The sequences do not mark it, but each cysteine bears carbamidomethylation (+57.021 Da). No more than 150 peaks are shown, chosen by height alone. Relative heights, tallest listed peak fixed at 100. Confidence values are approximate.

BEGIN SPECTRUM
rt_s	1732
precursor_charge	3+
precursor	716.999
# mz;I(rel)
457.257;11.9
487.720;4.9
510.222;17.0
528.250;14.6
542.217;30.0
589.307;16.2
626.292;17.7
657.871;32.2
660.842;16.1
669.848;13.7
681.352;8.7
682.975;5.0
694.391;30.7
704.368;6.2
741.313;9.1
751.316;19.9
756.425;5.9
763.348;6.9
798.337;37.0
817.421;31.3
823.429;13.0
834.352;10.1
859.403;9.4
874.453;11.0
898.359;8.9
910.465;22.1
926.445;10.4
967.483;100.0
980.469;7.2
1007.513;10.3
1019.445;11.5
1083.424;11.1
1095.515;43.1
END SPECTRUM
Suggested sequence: RGQM[+15.9949]FDM[+15.9949]QGVGSEGTTFLR
Conf.: 90%
Modified residues: oxidation on M4 and oxidation on M7; Chemical formula: C89H141N27O31S2; Theoretical neutral mass: 2147.9728 Da; Explained intensity: 47%; Backbone bonds with an ion: 7 of 18; Observed mass: 2147.975 Da
Fragment ions:
- 967.483: y(9)
- 798.337: b(15)-18^2
- 694.391: y(6)
- 542.217: b(9)^2
- 910.465: y(8)
- 751.316: b(6)
- 823.429: y(7)
- 1083.424: b(9)
- 834.352: b(7)-64
- 898.359: b(7)

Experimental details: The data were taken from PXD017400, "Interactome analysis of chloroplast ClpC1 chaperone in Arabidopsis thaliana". This sample is of Arabidopsis thaliana origin. Recorded for this sample: material: rosette leaf, StrepTactin affinity eluate. Digestion enzyme: trypsin. What were the spectra measured on? Q Exactive.